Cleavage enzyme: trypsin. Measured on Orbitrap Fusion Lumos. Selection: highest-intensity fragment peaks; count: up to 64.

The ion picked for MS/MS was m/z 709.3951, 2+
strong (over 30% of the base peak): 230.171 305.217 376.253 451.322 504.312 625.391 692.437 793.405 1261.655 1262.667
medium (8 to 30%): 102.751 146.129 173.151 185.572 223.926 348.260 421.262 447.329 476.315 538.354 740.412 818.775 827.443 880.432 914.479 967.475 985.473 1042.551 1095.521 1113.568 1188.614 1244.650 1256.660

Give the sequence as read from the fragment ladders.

The precursor is at m/z 709.3951, its charge is 2+, and its neutral mass is 1416.776 Da.

y-ion series, C-terminus onward, starting at 19.018 (water plus a proton):
y1 451.322: +432.304 = K(+304.21)
y2 538.354: +87.032 = S
y3 625.391: +87.037 = S
y4 740.412: +115.021 = D
y5 827.443: +87.031 = S
y6 914.479: +87.036 = S
Going from the last y ion to the whole peptide (MH+): 503.30 = a mass that would fit A + Q, after taking off the terminal +304.21

The b series is read from the N-terminus and starts from a proton (1.007):
b1 376.253: +375.246 = A with the terminal +304.21
b2 504.312: +128.059 = Q
b ion 793.405: +289.093 = a mass that would fit C(+57.02) + E
b ion 880.432: +87.027 = S
b ion 967.475: +87.043 = S
Going from the last b ion to the whole peptide (MH+ minus water): 432.30 = K(+304.21)

matched_peptide = (tmtpro)-AQSSDSSK(tmtpro); calculated_mass = 1416.771 Da.

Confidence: 99%
Explained peaks: 305.22 intact tag; 348.26 a1; 376.25 b1; 451.32 y1; 476.32 a2; 504.31 b2; 538.35 y2; 625.39 y3; 740.41 y4; 793.41 b5; 827.44 y5; 880.43 b6; 914.48 y6; 967.48 b7